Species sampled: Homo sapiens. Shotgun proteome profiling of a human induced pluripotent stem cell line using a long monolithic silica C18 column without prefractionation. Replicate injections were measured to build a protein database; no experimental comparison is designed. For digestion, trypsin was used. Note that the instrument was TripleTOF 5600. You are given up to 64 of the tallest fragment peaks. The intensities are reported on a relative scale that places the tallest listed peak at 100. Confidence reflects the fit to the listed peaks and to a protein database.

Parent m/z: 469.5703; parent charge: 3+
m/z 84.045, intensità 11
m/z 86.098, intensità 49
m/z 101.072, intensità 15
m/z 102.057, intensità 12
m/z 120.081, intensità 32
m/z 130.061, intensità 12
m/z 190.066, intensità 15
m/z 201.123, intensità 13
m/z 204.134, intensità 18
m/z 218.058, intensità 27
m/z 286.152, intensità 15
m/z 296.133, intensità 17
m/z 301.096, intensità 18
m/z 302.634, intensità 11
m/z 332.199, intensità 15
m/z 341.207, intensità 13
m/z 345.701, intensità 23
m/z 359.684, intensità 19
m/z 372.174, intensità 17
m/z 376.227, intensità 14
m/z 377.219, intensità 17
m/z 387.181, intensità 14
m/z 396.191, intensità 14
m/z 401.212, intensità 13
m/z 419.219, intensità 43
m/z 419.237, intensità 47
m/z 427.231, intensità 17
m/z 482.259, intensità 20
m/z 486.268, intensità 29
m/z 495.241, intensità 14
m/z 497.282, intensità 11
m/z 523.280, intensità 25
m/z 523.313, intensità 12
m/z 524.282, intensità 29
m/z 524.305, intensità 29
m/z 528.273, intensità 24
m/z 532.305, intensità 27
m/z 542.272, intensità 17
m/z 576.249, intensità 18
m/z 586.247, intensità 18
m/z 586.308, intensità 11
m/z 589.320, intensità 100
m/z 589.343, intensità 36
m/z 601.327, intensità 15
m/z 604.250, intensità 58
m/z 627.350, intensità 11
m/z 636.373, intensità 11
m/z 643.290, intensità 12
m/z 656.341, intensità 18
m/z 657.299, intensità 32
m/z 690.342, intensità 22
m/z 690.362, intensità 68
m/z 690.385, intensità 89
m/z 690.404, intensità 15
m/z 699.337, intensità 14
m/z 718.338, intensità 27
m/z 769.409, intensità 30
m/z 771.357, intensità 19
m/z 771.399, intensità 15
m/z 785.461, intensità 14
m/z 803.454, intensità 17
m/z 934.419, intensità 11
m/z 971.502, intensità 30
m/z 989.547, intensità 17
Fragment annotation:
- 86.098: imm(L/I)
- 190.066: a2
- 204.134: y2
- 218.058: b2
- 301.096: b3-H2O
- 332.199: y4
- 401.212: y5-H2O
- 419.219: y5
- 486.268: y10-H2O 2+
- 532.305: y6
- 586.247: b5-H2O
- 589.320: y7
- 604.250: b5
- 690.385: y8
- 699.337: b6-H2O
- 785.461: y9-H2O
- 803.454: y9
- 989.547: y10
Putative peptide: GC[Carbamidomethyl]TVWLTGLSGAGK [confident, 99%]
Molecular formula: C61H99N17O19S; Calculated monoisotopic mass: 1405.7024 Da; Share of listed intensity explained: 39%; Cleavages seen: 9 of 13; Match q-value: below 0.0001; Order not shown by the fragments: G1-C2, T3-V4, G11-A12, G13-K14